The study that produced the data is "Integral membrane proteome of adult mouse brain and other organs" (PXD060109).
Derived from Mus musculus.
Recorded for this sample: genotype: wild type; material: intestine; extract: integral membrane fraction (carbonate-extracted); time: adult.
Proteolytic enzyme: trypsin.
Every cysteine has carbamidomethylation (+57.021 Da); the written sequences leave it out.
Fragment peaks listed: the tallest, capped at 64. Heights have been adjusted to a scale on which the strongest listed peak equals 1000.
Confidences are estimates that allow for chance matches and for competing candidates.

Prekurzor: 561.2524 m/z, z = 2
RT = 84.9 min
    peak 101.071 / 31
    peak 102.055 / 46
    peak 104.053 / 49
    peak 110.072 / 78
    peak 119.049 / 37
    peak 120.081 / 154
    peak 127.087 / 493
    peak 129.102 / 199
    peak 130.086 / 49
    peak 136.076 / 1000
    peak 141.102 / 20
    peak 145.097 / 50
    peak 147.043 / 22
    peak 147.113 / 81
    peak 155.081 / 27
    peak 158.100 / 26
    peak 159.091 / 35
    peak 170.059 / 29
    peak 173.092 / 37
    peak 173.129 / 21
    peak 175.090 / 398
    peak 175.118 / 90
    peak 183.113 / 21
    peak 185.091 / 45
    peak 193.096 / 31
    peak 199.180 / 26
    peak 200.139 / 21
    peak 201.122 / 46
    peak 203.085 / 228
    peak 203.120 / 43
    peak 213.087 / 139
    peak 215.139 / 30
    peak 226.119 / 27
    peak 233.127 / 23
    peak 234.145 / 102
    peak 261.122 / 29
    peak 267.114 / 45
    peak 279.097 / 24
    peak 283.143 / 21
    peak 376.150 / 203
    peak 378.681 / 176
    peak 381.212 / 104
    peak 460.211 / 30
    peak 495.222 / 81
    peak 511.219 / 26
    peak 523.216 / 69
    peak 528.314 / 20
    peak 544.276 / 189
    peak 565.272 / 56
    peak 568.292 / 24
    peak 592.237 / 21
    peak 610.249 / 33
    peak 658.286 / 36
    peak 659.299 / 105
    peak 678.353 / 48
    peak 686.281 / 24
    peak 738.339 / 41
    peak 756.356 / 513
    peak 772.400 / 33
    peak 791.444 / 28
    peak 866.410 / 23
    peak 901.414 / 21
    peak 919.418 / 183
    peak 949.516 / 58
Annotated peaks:
147.113  y1 +K
234.145  y2 +S
381.212  y3 +F
544.276  y4 +Y
659.299  y5 +D
756.356  y6 +P
378.681  y6^2
919.418  y7 +Y
460.211  y7^2
203.085  b2 +AM
129.102  y1-18
130.086  y1-17
738.339  y6-18
901.414  y7-18
175.090  a2
185.091  internal PD-28
213.087  internal PD
233.127  internal YP-28
261.122  internal YP
279.097  internal DY
376.150  internal YPD
523.216  internal PDYF
610.249  internal PDYFS
104.053  immonium M
120.081  immonium F
136.076  immonium Y
Peptide: AMYPDYFSK (0.99)
Mods: none | Formula: C53H72N10O15S | Monoisotopic mass: 1120.4899 Da | Intensity explained: 70% | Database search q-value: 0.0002 | Source protein: NADH dehydrogenase [ubiquinone] 1 beta subcomplex subunit 9 (Ndufb9, Q9CQJ8) | Location: 113-121 | Taxon: Mus musculus | Order not shown by the fragments: A1-M2